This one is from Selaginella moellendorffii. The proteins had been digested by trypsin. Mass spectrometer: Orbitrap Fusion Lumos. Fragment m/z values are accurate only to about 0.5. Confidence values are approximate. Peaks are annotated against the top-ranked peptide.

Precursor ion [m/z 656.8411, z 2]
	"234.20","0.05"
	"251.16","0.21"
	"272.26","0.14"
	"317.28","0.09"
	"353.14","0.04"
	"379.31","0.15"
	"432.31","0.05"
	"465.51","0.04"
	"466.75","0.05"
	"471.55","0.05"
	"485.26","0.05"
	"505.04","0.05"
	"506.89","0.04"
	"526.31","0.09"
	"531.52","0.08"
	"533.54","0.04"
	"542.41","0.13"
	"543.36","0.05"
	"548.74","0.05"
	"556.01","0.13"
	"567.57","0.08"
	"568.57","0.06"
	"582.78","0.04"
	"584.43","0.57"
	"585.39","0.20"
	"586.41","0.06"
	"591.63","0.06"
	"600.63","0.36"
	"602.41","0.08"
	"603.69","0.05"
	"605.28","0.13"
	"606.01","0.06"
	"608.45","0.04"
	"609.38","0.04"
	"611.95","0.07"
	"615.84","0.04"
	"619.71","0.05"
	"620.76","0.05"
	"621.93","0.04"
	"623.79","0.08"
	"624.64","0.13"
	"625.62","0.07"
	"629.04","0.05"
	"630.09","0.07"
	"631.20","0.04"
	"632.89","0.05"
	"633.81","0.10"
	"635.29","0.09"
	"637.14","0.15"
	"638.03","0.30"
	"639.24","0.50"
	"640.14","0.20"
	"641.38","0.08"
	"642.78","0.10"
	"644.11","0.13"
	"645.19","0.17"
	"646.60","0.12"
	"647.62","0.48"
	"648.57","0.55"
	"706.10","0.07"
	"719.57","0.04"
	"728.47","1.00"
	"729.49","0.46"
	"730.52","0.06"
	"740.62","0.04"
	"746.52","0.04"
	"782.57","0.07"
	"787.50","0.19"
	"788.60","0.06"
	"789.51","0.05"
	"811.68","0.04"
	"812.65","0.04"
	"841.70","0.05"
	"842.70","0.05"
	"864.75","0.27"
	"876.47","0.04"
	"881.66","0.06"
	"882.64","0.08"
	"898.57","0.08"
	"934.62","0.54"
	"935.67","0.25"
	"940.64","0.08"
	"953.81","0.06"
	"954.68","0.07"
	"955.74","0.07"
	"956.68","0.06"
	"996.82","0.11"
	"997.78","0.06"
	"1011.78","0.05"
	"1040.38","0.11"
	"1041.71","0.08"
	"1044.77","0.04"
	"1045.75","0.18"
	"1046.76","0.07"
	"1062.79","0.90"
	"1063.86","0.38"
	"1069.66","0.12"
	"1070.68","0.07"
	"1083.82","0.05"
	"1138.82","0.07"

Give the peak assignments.
317.28: y3, 432.31: y4, 531.52: y5, 602.41: y6, 787.50: y8, 934.62: y9, 1062.79: y10, 600.63: y11++, 251.16: b2, 379.31: b3, 526.31: b4, 782.57: b7, 881.66: b8, 996.82: b9, 1138.82: b11, 647.62: precursor-H2O++, 788.60: y8 13C, 935.67: y9 13C, 997.78: b9 13C, 1063.86: y10 13C

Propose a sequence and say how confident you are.
LHQFQGAVDAAR (99%)

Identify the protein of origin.
Clathrin heavy chain (SELMODRAFT_149750, D8RTG1), residues 1248 to 1259; the same sequence is also encoded elsewhere (other genes: 1).

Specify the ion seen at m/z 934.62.
m/z 934.62 is identified as y9, representing the last 9 residues (FQGAVDAAR), charge 1+.